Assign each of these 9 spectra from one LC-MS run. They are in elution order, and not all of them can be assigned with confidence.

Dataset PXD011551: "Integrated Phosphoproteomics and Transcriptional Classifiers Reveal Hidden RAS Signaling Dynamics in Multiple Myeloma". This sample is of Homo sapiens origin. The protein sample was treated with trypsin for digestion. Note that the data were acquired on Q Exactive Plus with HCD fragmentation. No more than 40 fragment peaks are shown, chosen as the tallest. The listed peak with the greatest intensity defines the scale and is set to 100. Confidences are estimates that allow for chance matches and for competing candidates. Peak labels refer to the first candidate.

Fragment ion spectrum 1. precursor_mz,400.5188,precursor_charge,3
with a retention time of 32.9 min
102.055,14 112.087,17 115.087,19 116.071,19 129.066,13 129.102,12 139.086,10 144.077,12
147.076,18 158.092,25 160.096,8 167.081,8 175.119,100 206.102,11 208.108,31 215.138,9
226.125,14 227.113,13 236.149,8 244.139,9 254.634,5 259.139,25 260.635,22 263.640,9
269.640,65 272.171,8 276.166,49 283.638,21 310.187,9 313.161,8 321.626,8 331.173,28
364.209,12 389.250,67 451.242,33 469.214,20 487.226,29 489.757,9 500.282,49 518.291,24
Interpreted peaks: {"175.119": "y1", "276.166": "y2", "389.250": "y3", "518.291": "y4", "331.173": "b3", "158.092": "y1-NH3", "259.139": "y2-NH3", "500.282": "y4-H2O", "313.161": "b3-H2O", "487.226": "b5-H3PO4", "147.076": "a2", "215.138": "int(LT)", "244.139": "int(SR)", "102.055": "E immonium", "112.087": "R-NH3 immonium"}
Ranking:
1. SSRSS[+79.9663]PELTR	likely, 65%
2. SSRS[+79.9663]SPELTR	long shot, 20%
3. SS[+79.9663]RSSPELTR	long shot, 5%
Too few site-determining ions to place the modification firmly.
Observed mass: 1198.535 Da

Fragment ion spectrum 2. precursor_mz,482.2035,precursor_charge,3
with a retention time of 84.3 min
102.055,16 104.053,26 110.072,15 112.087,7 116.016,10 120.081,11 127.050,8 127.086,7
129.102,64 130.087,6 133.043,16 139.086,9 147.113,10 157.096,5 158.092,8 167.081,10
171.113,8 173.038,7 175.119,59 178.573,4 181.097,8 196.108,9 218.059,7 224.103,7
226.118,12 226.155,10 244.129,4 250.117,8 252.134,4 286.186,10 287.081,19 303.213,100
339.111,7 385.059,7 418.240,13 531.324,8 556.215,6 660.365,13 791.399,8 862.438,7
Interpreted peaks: {"175.119": "y1", "303.213": "y2", "418.240": "y3", "531.324": "y4", "660.365": "y5", "862.438": "y7", "218.059": "b2", "385.059": "b3", "158.092": "y1-NH3", "286.186": "y2-NH3", "287.081": "b3-H3PO4", "556.215": "b6-H3PO4", "133.043": "a1", "244.129": "int(DK)", "102.055": "E immonium", "104.053": "M immonium", "112.087": "R-NH3 immonium"}
Ranking:
1. C[+57.0215]GS[+79.9663]PTAMEIDKR	near certain, 98%
Modifications: carbamidomethylation on C1 and phosphorylation on S3; Molecular formula: C54H94N17O23PS2; Observed mass: 1443.589 Da

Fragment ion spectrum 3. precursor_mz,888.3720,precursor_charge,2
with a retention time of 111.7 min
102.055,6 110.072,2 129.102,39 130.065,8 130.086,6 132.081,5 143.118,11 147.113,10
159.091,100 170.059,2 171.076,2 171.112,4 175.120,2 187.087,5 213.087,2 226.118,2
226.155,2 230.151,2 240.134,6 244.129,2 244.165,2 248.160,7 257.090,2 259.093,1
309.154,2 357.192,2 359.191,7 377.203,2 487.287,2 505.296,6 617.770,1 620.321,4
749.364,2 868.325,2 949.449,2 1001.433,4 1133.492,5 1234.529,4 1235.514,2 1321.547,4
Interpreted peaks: {"147.113": "y1", "248.160": "y2", "377.203": "y3", "505.296": "y4", "620.321": "y5", "749.364": "y6", "949.449": "y8", "171.112": "b2", "357.192": "b3", "129.102": "y1-H2O", "130.086": "y1-NH3", "230.151": "y2-H2O", "359.191": "y3-H2O", "487.287": "y4-H2O", "1133.492": "y10-H3PO4", "1234.529": "y11-H3PO4", "617.770": "y11-H3PO4^2", "143.118": "a2", "244.129": "int(DK)", "259.093": "int(EE)", "102.055": "E immonium", "159.091": "W immonium"}
Ranking:
1. GLWSTDS[+79.9663]AEEDKETK	likely, 75%
2. GLWST[+79.9663]DSAEEDKETK	long shot, 20%
Too few site-determining ions to place the modification firmly.
Observed mass: 1774.729 Da

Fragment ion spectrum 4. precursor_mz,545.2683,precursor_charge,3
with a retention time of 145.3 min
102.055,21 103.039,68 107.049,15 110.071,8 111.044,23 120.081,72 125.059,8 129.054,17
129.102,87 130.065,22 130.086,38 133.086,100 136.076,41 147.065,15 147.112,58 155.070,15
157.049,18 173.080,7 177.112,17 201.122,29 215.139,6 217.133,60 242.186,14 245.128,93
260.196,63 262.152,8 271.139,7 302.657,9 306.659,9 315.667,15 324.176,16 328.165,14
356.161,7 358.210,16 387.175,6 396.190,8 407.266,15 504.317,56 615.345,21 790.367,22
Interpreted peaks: {"147.112": "y1", "260.196": "y2", "407.266": "y3", "504.317": "y4", "129.102": "b2^2", "130.086": "y1-NH3", "242.186": "y2-H2O", "615.345": "y5-H2O", "302.657": "b5-H3PO4^2", "790.367": "b7-H3PO4", "217.133": "int(PF-CO)", "245.128": "int(PF)", "358.210": "int(PFL)", "102.055": "E immonium", "120.081": "F immonium", "136.076": "Y immonium"}
Ranking:
1. KKYS[+79.9663]DADIEPFLK	near certain, 98%
Modifications: phosphorylation on S4; Molecular formula: C72H113N16O25P; Observed mass: 1632.783 Da

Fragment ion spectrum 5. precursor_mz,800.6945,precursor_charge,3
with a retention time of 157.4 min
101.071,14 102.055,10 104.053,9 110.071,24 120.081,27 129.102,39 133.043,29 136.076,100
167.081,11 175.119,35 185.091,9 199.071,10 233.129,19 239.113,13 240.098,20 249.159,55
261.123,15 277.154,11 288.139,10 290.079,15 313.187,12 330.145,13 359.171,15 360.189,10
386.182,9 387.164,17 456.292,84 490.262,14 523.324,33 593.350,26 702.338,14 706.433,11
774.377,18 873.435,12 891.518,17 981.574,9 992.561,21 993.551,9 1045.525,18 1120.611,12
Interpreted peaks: {"175.119": "y1", "456.292": "y4", "593.350": "y5", "706.433": "y6", "891.518": "y8", "992.561": "y9", "1120.611": "y10", "774.377": "y13^2", "277.154": "b2", "249.159": "a2", "233.129": "int(PY-CO)", "261.123": "int(PY)", "290.079": "int(C[+57.0215]E)", "101.071": "Q immonium", "102.055": "E immonium", "110.071": "H immonium", "133.043": "C(cam) immonium", "136.076": "Y immonium"}
Ranking:
1. YLC[+57.0215]EGTES[+79.9663]PYQTGQLHPAIR	very likely, 85%
2. other	long shot, 15%
Modifications: carbamidomethylation on C3 and phosphorylation on S8; Molecular formula: C101H155N28O36PS; Observed mass: 2399.062 Da

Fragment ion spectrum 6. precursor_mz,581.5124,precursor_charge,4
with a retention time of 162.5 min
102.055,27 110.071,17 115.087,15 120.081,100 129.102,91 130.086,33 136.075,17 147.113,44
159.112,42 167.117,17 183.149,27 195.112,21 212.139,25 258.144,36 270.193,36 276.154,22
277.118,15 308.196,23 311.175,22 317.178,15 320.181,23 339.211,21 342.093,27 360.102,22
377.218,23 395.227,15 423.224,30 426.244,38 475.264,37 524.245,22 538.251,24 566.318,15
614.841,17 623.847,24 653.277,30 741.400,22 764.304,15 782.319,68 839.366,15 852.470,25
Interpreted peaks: {"147.113": "y1", "276.154": "y2", "423.224": "y3", "538.251": "y4", "653.277": "y5", "782.319": "y6", "270.193": "b2", "129.102": "y1-H2O", "130.086": "y1-NH3", "258.144": "y2-H2O", "764.304": "y6-H2O", "339.211": "b3-H3PO4", "426.244": "b4-H3PO4", "167.117": "int(PP-CO)", "195.112": "int(PP)", "277.118": "int(FE)", "308.196": "int(PPL)", "342.093": "int(EDD-H2O)", "360.102": "int(EDD)", "395.227": "int(PPLS)", "102.055": "E immonium", "120.081": "F immonium"}
Ranking:
1. RLS[+79.9663]SAS[+79.9663]TGKPPLSVEDDFEK	long shot, 20%
2. RLS[+79.9663]SASTGKPPLS[+79.9663]VEDDFEK	long shot, 20%
3. RLS[+79.9663]SAST[+79.9663]GKPPLSVEDDFEK	long shot, 10%
4. RLSSAS[+79.9663]TGKPPLS[+79.9663]VEDDFEK	long shot, 10%
5. other	toss-up, 40%
Too few site-determining ions to place the modification firmly.
Observed mass: 2322.020 Da

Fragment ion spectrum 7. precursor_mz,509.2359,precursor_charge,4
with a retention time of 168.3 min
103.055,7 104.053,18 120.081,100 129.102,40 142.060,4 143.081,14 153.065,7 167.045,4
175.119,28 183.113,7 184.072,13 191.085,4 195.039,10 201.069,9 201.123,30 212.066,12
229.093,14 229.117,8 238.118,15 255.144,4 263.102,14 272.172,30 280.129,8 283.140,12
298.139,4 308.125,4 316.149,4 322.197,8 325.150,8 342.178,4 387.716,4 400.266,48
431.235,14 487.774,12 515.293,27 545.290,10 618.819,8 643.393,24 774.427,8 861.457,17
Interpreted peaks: {"175.119": "y1", "272.172": "y2", "400.266": "y3", "515.293": "y4", "643.393": "y5", "322.197": "y5^2", "774.427": "y6", "387.716": "y6^2", "861.457": "y7", "431.235": "y7^2", "487.774": "y8^2", "545.290": "y9^2", "618.819": "y10^2", "229.093": "b2", "342.178": "b3", "255.144": "y2-NH3", "212.066": "b2-NH3", "325.150": "b3-NH3", "183.113": "int(LS-H2O)", "201.123": "int(LS)", "229.117": "int(DL)", "263.102": "int(FD)", "298.139": "int(DLS-H2O)", "316.149": "int(DLS)", "104.053": "M immonium", "120.081": "F immonium"}
Ranking:
1. NNLSAS[+79.9663]MFDLSMKDKPR	toss-up, 55%
2. NNLS[+79.9663]ASMFDLSMKDKPR	toss-up, 40%
Too few site-determining ions to place the modification firmly.
Observed mass: 2032.914 Da

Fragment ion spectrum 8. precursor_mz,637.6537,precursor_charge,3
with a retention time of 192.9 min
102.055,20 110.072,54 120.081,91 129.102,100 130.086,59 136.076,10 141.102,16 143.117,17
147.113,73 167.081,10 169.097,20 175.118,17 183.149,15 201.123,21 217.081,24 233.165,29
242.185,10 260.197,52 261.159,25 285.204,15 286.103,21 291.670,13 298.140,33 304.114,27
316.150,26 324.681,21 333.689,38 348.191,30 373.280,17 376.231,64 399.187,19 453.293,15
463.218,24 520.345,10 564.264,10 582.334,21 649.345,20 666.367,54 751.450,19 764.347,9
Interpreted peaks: {"147.113": "y1", "260.197": "y2", "373.280": "y3", "520.345": "y4", "764.347": "y13^2", "285.204": "b2", "129.102": "y1-H2O", "130.086": "y1-NH3", "242.185": "y2-H2O", "453.293": "b4-H3PO4", "298.140": "int(DSL-H2O)", "316.150": "int(DSL)", "348.191": "int(SLF)", "463.218": "int(DSLF)", "120.081": "F immonium"}
Ranking:
1. KRVS[+79.9663]SSGLT[+79.9663]DSLFILK	long shot, 15%
2. KRVSSSGLT[+79.9663]DS[+79.9663]LFILK	long shot, 15%
3. KRVS[+79.9663]SSGLTDS[+79.9663]LFILK	long shot, 10%
4. KRVS[+79.9663]S[+79.9663]SGLTDSLFILK	long shot, 10%
5. other	toss-up, 50%
Too few site-determining ions to place the modification firmly.
Observed mass: 1909.939 Da

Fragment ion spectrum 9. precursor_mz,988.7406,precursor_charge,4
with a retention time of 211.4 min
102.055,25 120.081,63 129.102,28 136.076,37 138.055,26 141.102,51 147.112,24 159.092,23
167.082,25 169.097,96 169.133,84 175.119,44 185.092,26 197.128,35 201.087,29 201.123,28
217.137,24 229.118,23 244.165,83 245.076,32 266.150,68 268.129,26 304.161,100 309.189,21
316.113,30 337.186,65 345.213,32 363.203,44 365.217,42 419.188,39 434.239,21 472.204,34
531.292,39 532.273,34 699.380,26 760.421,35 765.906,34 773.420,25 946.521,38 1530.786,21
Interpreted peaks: {"147.112": "y1", "244.165": "y2", "345.213": "y3", "760.421": "y7", "946.521": "y9", "1530.786": "y15", "765.906": "y15^2", "201.087": "b2", "316.113": "b3", "129.102": "y1-H2O", "266.150": "int(PPA)", "337.186": "int(PAPA)", "363.203": "int(PPPA)", "365.217": "int(PAPV)", "434.239": "int(PPAPA)", "472.204": "int(PSTGE)", "531.292": "int(PPPAPA)", "102.055": "E immonium", "120.081": "F immonium", "159.092": "W immonium"}
Ranking:
1. AEDLDFWLSTT[+79.9663]PPPAPAPAPAPVPSTGELSVNTVTTPK	long shot, 25%
2. AEDLDFWLS[+79.9663]TTPPPAPAPAPAPVPSTGELSVNTVTTPK	long shot, 25%
3. AEDLDFWLST[+79.9663]TPPPAPAPAPAPVPSTGELSVNTVTTPK	long shot, 10%
4. other	toss-up, 40%
Too few site-determining ions to place the modification firmly.
Observed mass: 3950.933 Da